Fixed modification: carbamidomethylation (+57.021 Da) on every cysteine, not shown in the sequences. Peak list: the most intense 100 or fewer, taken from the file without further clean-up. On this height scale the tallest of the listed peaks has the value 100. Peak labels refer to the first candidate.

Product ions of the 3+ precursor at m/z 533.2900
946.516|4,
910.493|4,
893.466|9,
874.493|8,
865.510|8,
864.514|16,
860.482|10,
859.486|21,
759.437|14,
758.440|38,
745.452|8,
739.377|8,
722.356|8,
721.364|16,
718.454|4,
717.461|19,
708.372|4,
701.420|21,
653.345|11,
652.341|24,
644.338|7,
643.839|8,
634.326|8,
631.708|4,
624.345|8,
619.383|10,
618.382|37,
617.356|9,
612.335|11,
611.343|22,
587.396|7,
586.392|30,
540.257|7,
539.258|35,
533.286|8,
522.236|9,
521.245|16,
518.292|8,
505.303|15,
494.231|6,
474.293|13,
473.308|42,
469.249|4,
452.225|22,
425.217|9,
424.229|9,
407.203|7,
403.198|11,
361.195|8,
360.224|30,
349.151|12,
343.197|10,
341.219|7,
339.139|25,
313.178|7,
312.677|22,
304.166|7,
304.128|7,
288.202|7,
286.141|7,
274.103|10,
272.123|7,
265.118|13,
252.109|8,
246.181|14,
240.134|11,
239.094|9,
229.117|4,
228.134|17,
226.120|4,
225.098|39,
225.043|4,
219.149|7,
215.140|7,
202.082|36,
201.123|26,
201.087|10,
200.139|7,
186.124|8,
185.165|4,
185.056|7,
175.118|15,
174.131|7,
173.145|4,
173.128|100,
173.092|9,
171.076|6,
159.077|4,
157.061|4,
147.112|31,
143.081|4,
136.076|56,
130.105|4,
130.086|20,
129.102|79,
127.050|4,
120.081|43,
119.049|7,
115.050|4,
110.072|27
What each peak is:
mz,ion
110.072,imm H
129.102,y1-H2O
130.086,y1-NH3
130.105,y1-H2O M+1
147.112,y1
173.128,a2
174.131,a2 M+1
201.123,b2
246.181,y2
274.103,int TGD
286.141,int GDL
339.139,int SHN
341.219,int LLN
343.197,y3-NH3
360.224,y3
407.203,b4-H2O
425.217,b4
452.225,int LSHN
473.308,y4
521.245,b5-H2O
522.236,b5-NH3
533.286,p³⁺
539.258,b5
540.257,b5 M+1
586.392,y5
587.396,y5 M+1
624.345,a6
634.326,b6-H2O
652.341,b6
653.345,b6 M+1
701.420,y6
721.364,b7-H2O
739.377,b7
758.440,y7
759.437,y7 M+1
859.486,y8
946.516,y9
Likeliest peptide: SLSHNLSTGDLLNVK
Confidence: 0.99
Error: +0.6 ppm | Intensity explained: 52% | Backbone bonds with an ion: 12 of 14 | Observed mass: 1596.848 Da | Cleavage: one end was not made by the enzyme

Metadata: The sample comes from Streptococcus mutans serotype C. Recorded for this sample: material: cytoplasmic membrane; medium: Terleckyj defined medium; genotype: srtA deletion. The enzyme used for digestion was trypsin. What were the spectra measured on? Q Exactive HF.